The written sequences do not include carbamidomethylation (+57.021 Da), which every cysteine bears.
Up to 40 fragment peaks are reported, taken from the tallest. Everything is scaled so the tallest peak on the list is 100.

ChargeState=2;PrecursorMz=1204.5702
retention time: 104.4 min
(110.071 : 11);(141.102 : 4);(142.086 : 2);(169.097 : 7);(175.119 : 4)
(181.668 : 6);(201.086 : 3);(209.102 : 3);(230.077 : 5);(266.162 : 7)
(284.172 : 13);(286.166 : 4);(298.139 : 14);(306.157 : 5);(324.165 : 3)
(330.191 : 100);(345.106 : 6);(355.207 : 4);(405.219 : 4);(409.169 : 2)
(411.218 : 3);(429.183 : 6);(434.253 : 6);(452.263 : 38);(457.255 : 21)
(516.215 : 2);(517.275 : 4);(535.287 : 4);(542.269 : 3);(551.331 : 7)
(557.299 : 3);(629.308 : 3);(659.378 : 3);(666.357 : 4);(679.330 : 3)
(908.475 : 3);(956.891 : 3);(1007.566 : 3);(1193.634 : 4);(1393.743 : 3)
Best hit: NDDEPAEMLSIADVEIDVPAHK, 0.99
Chemical formula: C102H162N26O39S
Theoretical neutral mass: 2407.1213 Da
Mass error: +1.9 ppm
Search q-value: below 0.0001
Protein: DNA-binding response regulator MtrA (mtrA, P9WGM7)
Residues: 123-144
Species: Mycobacterium tuberculosis
Neutral mass: 2407.126 Da
Order not fixed by the main ion series: N1-D2, E4-L9, S10-I11, A12-D13, E15-I16, H21-K22
Interpreted peaks: {"452.263": "y4", "298.139": "int EPA", "284.172": "y2", "110.071": "immonium H", "551.331": "y5", "266.162": "y2-H2O", "345.106": "b3", "429.183": "int PAEM", "434.253": "y4-H2O", "230.077": "b2", "306.157": "int PAH", "1193.634": "y11", "355.207": "y3", "666.357": "y6", "1007.566": "y9", "1393.743": "y13", "542.269": "int PAEML", "908.475": "y8"}

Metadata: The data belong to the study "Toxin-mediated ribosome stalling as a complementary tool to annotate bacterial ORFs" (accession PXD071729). Taxon: Mycobacterium tuberculosis H37Rv. Proteins were digested with trypsin. Acquisition was done on Orbitrap Eclipse.